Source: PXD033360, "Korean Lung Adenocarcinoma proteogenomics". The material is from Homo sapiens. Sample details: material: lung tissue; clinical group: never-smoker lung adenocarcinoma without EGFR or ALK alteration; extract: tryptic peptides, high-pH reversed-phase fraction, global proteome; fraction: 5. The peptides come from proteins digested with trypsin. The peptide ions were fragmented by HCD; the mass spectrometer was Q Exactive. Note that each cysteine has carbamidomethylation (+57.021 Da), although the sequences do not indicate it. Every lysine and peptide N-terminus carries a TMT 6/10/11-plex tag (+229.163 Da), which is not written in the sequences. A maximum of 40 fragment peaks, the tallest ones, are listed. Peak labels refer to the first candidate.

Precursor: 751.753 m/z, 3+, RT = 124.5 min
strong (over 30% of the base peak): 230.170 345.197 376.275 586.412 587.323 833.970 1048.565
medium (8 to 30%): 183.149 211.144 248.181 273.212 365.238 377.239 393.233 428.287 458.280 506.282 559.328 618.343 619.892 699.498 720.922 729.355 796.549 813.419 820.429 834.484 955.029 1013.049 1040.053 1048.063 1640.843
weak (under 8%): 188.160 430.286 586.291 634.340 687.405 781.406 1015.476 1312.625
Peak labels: PL-CO internal = 183.149, PL internal = 211.144, cleaved tag = 230.170, b1 = 345.197, y1 = 376.275, a2 = 430.286, b2 = 458.280, a3 = 559.328, b8²⁺ = 586.291, y3 = 586.412, b3 = 587.323, y9²⁺ = 619.892, y4 = 699.498, y11²⁺ = 720.922, b11²⁺ = 729.355, y5 = 796.549, b5 = 813.419, y13²⁺ = 833.970, y15²⁺ = 955.029, b7 = 1015.476, b10-NH3 = 1312.625
Possible peptides: {"DLEPESDRSAQPLPLK": "99%"}
Molecular formula: C93[13C]8H167N23[15N]2O32 | Monoisotopic mass: 2252.2418 Da | Share of listed intensity explained: 70% | Protein match: Apoptotic chromatin condensation inducer in the nucleus (ACIN1, Q9UKV3) | Species: Homo sapiens | Measured neutral mass: 2252.237 Da